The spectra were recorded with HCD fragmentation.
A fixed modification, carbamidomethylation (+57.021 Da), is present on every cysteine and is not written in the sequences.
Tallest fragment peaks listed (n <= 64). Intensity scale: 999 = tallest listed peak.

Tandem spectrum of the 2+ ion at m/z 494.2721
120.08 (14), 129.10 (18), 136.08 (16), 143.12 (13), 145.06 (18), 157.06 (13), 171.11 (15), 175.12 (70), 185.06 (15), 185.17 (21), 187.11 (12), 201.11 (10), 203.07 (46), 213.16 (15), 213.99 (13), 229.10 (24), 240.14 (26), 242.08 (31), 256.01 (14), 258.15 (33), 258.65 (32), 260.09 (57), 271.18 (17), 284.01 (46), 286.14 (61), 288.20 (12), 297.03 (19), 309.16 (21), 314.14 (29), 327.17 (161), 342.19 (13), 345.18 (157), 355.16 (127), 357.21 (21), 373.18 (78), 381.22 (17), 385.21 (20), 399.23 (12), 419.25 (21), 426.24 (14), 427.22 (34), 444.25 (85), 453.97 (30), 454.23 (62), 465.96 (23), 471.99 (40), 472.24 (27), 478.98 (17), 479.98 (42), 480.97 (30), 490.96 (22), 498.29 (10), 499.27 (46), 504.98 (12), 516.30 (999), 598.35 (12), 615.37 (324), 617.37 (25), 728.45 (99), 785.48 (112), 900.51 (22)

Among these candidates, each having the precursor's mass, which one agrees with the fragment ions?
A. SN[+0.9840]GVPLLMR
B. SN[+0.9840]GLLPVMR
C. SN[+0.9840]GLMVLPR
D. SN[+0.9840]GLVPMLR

Chosen: D (SN[+0.9840]GLVPMLR).

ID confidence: 99%
Assigned peaks: 143.12 (GL-CO internal); 171.11 (GL internal); 175.12 (y1); 185.06 (b2-H2O); 185.17 (LV-CO internal); 201.11 (PM-CO internal); 203.07 (b2); 213.16 (LV internal); 229.10 (PM internal); 242.08 (b3-H2O); 258.65 (y4++); 260.09 (b3); 271.18 (y2-NH3); 286.14 (N[+0.9840]GL internal); 288.20 (y2); 342.19 (PML internal); 345.18 (a4); 355.16 (b4-H2O); 373.18 (b4); 385.21 (N[+0.9840]GLV internal); 419.25 (y3); 444.25 (a5); 454.23 (b5-H2O); 472.24 (b5); 498.29 (y4-H2O); 499.27 (y4-NH3); 516.30 (y4); 598.35 (y5-NH3); 615.37 (y5); 728.45 (y6); 785.48 (y7); 900.51 (y8)